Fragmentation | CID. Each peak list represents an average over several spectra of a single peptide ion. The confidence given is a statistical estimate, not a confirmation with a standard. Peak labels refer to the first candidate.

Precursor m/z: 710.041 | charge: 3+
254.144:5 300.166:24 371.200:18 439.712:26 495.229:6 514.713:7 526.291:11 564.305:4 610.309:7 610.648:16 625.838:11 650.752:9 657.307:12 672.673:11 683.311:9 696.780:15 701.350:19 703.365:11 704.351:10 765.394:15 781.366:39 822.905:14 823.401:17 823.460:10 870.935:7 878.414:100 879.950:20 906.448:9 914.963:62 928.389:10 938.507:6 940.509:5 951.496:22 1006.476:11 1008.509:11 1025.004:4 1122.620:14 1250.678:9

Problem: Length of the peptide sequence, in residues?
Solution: 18 amino acid residues.

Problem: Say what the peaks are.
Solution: b2 (300.166), b3 (371.200), y7(2+) (439.712), y8-NH3(2+) (495.229), b9(2+) (526.291), y16(3+) (610.309), b11(2+) (625.838), y12(2+) (701.350), p-NH3(3+) (704.351), y13(2+) (765.394), y6 (781.366), y14(2+) (822.905), y14(2+) iso1 (823.401), y15-NH3(2+) (870.935), y7 (878.414), y16-NH3(2+) (906.448), y16(2+) (914.963), b8 (938.507), y8 (1006.476), b10 (1122.620), b11 (1250.678)

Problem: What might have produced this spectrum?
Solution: LWAIDKPNIAQPPHGWER (99%)